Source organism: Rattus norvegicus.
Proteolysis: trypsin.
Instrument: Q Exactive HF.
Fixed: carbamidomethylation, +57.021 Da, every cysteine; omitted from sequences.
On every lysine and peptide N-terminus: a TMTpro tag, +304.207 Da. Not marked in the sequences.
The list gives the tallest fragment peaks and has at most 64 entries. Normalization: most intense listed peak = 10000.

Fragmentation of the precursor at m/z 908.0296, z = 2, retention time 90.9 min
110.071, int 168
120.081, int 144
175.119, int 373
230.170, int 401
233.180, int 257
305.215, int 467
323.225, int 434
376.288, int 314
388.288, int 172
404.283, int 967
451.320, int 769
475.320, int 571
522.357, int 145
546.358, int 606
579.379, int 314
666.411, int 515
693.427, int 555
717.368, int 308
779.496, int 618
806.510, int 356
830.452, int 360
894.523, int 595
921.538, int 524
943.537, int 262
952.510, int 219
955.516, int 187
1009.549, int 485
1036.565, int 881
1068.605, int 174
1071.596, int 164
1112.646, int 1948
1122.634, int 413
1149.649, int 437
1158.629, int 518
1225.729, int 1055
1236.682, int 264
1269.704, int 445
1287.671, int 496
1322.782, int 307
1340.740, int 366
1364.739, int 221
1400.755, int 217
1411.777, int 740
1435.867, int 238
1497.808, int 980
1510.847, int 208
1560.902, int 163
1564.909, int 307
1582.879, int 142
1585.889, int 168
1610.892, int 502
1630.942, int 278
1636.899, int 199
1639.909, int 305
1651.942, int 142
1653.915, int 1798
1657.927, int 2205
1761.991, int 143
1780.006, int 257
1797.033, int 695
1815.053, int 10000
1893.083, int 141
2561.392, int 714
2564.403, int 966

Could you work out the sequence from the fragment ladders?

The uncharged mass of the precursor at m/z 908.0296 (2+) is 1814.045 Da.

The y series is read from the C-terminus and starts from water plus a proton (19.018):
y1 451.320: +432.302 = K(+304.21)
y2 579.379: +128.059 = Q
y3 666.411: +87.032 = S
y4 779.496: +113.085 = L/I
y5 894.523: +115.027 = D
y6 1009.549: +115.026 = D
y7 1122.634: +113.085 = L/I
y8 1269.704: +147.070 = F
y9 1340.740: +71.036 = A
y10 1411.777: +71.037 = A
Beyond the last y ion, up to the whole peptide (MH+): 403.27 = V with the terminal +304.21

b series | from N-terminus | start H+ (1.007):
b1 404.283: +403.276 = V with the terminal +304.21
b2 475.320: +71.037 = A
b3 546.358: +71.038 = A
b4 693.427: +147.069 = F
b5 806.510: +113.083 = L/I
b6 921.538: +115.028 = D
b7 1036.565: +115.027 = D
b8 1149.649: +113.084 = L/I
b9 1236.682: +87.033 = S
b10 1364.739: +128.057 = Q
Subtract the last b ion from the whole peptide (MH+, less water): 432.30 = K(+304.21)

Matched to VAAFLDDLSQK, 1814.043 Da calc. Note that the steps do not separate L from I.

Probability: 99%
What each peak is: imm F (120.081); tag ion (305.215); a_1 (376.288); b_1 (404.283); y_1 (451.320); b_2 (475.320); b_3 (546.358); y_2 (579.379); y_3 (666.411); b_4 (693.427); y_4 (779.496); b_5 (806.510); y_5 (894.523); b_6 (921.538); y_6 (1009.549); b_7 (1036.565); y_7 (1122.634); b_8 (1149.649); b_9 (1236.682); y_8 (1269.704); y_9 (1340.740); b_10 (1364.739); y_10 (1411.777); parent (1815.053)